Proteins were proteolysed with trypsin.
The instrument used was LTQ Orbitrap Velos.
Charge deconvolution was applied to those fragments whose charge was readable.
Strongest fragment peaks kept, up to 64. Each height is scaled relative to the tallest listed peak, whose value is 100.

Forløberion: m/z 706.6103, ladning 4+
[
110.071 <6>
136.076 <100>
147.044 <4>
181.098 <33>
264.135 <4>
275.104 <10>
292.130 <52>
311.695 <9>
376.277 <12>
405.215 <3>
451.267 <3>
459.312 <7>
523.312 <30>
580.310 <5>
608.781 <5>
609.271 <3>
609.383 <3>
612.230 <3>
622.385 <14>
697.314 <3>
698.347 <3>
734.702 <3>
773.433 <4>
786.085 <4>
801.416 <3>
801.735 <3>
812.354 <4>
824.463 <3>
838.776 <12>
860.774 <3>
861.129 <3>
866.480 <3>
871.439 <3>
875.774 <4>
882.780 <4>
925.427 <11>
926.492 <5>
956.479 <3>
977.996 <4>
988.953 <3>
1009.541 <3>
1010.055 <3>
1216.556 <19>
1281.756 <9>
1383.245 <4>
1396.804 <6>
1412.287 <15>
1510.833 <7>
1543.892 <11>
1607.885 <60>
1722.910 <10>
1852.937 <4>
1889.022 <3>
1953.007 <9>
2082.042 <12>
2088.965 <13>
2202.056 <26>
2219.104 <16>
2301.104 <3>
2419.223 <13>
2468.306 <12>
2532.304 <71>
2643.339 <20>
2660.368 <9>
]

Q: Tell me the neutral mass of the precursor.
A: That works out to 2822.412 Da: (m/z − 1.00728) × 4.

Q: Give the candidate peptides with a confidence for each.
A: YQLSIHETEDPNDNRYLLVM(+15.99)K(+229.16)
Reliability: firm

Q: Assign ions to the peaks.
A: y1 = 376.277; y2 = 523.312; y3 = 622.385; y3^2 = 311.695; y8 = 1281.756; y10 = 1510.833; y11 = 1607.885; y12 = 1722.910; y14 = 1953.007; y15 = 2082.042; y16 = 2219.104; y18 = 2419.223; y19 = 2532.304; y20 = 2660.368; b2 = 292.130; b3 = 405.215; b7 = 871.439; b10 = 1216.556; b10^2 = 608.781; b17 = 2088.965; b18 = 2202.056; b19 = 2301.104; y2-64 = 459.312; y11-64 = 1543.892; y19-64 = 2468.306; y20-17 = 2643.339; b2-17 = 275.104; a2 = 264.135; internal LSIH = 451.267; imm H = 110.071; imm Y = 136.076

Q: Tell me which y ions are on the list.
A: y1, y2, y3, y8, y10, y11, y12, y14, y15, y16, y18, y19 and y20.